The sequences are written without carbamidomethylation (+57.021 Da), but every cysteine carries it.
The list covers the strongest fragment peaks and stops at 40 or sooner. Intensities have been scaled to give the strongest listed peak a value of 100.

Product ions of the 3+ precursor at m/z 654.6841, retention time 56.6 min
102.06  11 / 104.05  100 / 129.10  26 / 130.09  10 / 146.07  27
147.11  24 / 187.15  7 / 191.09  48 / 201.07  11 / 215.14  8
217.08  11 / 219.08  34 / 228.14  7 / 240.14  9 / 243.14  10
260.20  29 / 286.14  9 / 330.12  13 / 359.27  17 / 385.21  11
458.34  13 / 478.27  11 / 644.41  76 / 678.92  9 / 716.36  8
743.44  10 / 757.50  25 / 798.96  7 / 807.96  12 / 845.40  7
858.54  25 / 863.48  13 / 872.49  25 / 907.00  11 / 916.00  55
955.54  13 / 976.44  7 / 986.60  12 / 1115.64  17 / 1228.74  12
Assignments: 147.11 [y1] | 260.20 [y2] | 359.27 [y3] | 458.34 [y4] | 644.41 [y6] | 757.50 [y7] | 858.54 [y8] | 986.60 [y9] | 1115.64 [y10] | 1228.74 [y11] | 678.92 [y12(2+)] | 743.44 [y13(2+)] | 807.96 [y14(2+)] | 872.49 [y15(2+)] | 916.00 [y16(2+)] | 219.08 [b2] | 976.44 [b8] | 129.10 [y1-18] | 130.09 [y1-17] | 798.96 [y14-18(2+)] | 863.48 [y15-18(2+)] | 907.00 [y16-18(2+)] | 201.07 [b2-18] | 330.12 [b3-18] | 191.09 [a2] | 187.15 [int TI-28] | 215.14 [int TI] | 217.08 [int SE] | 243.14 [int LE] | 286.14 [int GEV] | 385.21 [int GEVV] | 102.06 [imm E] | 104.05 [imm M]
Assignment: MSEEEKLEQTIGEVVIK
Est. probability: 0.99
Formula: C84H144N20O31S; Precursor error: +14.1 ppm; Backbone bonds with an ion: 15 of 16; Taxon: Carnobacterium divergens; Order not shown by the fragments: G12-E13

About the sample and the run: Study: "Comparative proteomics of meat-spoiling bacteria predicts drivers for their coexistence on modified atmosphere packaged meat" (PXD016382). Conditions of this sample: material: bacterial cells; medium: meat simulation medium; time: exponential growth phase. Protein digestion was performed with trypsin. The peptide ions were fragmented by HCD; the mass spectrometer was Q Exactive HF-X.